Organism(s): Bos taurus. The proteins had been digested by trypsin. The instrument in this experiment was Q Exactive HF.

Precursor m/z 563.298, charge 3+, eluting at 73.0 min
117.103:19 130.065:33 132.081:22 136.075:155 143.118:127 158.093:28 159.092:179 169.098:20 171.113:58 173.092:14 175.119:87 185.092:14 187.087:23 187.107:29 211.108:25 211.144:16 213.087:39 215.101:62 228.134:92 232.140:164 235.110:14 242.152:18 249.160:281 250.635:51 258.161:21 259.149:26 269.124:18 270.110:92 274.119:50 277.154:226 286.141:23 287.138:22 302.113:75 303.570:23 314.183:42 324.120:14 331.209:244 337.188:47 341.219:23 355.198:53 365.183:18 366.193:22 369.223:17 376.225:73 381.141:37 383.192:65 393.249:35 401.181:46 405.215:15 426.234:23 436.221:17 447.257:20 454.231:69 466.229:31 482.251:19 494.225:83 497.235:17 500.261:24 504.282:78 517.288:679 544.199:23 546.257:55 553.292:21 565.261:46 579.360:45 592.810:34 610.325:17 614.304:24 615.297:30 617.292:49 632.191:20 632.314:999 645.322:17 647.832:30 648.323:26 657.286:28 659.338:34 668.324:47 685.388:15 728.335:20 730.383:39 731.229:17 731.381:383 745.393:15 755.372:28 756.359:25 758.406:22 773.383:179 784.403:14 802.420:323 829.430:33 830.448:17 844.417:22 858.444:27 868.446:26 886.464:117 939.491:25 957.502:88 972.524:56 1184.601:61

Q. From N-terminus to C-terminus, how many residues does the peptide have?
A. Length: 15 residues.

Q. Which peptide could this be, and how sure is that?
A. YIVQPDGLAVDWVGR (prob. 99%)

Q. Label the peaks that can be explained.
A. Y immonium = 136.075; int GL-CO = 143.118; y1-NH3+ = 158.093; W immonium = 159.092; int GL = 171.113; y1+ = 175.119; int PD-CO = 185.092; int VD-CO = 187.107; int PD = 213.087; int VD = 215.101; int VQ = 228.134; y2+ = 232.140; int GLA = 242.152; a2+ = 249.160; y4-NH3++ = 250.635; y4++ = 259.149; int PDG = 270.110; int DW-CO = 274.119; b2+ = 277.154; int DGL = 286.141; int DW = 302.113; y3-NH3+ = 314.183; y3+ = 331.209; int IVQ = 341.219; y6++ = 366.193; b3+ = 376.225; int PDGL = 383.192; int VDW = 401.181; int PDGLA = 454.231; y4-NH3+ = 500.261; b4+ = 504.282; y4+ = 517.288; y11++ = 592.810; y5-H2O+ = 614.304; y5+ = 632.314; y12-H2O++ = 647.832; y12-NH3++ = 648.323; y6+ = 731.381; b7-H2O+ = 755.372; b7-NH3+ = 756.359; b7+ = 773.383; y7-H2O+ = 784.403; y7+ = 802.420; b8-H2O+ = 868.446; b8+ = 886.464; b9-H2O+ = 939.491; b9+ = 957.502; y9+ = 972.524; y11+ = 1184.601